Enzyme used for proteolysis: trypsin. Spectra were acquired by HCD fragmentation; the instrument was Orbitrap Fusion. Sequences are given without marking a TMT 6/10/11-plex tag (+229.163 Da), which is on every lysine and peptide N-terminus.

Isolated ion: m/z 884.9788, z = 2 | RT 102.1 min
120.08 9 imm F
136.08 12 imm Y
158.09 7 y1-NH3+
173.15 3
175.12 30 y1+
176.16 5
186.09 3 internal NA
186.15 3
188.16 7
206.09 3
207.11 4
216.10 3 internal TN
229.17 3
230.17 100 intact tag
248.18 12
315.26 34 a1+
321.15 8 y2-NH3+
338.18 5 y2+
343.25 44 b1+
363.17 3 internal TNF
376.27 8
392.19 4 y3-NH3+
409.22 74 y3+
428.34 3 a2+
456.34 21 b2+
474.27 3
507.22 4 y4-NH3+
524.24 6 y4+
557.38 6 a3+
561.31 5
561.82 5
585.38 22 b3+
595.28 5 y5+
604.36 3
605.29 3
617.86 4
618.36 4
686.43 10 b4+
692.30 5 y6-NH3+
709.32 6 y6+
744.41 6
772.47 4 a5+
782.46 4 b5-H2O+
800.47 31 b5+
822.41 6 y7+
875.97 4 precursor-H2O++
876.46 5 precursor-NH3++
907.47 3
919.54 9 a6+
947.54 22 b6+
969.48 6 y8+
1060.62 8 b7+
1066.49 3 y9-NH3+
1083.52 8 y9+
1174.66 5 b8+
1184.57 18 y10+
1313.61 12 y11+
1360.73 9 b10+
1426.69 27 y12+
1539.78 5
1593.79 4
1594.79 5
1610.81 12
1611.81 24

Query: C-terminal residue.
The residue is arginine (R).

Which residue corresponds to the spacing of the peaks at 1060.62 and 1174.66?
It works out to 114.04, which fits asparagine (N) (residue mass 114.04).

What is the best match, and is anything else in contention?
ILETNFLNADAYR, 0.90

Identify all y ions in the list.
y1, y2, y3, y4, y5, y6, y7, y8, y9, y10, y11 and y12.

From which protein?
RE28271p (Dmel\CG5726, Q7JRH5), residues 167 to 179.

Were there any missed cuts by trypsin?
Count: 0.